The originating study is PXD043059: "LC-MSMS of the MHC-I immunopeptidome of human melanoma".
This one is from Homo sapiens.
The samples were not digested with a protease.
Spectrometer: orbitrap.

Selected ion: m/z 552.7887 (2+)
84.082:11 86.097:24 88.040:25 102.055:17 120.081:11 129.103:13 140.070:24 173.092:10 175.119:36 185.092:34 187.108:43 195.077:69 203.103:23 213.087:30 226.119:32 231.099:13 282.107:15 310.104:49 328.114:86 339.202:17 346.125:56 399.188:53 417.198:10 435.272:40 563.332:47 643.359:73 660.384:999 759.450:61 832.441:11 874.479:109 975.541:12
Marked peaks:
175.119	y1 +R
435.272	y3 +LF
563.332	y4 +Q
660.384	y5 +P
759.450	y6 +V
874.479	y7 +D
231.099	b2 +ET
346.125	b3 +D
643.359	y5-17
213.087	b2-18
328.114	b3-18
102.055	a1
203.103	a2
226.119	internal PQ
339.202	internal PQL
86.097	imm(L/I)
88.040	imm(D)
120.081	imm(F)
Call: ETDVPQLFR, 0.99
Formula: C49H77N13O16; Matched intensity: 83%; From protein: Membrane progestin receptor beta (PAQR8, Q8TEZ7); Protein positions: 39-47; Species: Homo sapiens; Order not fixed by the main ion series: E1-T2, L7-F8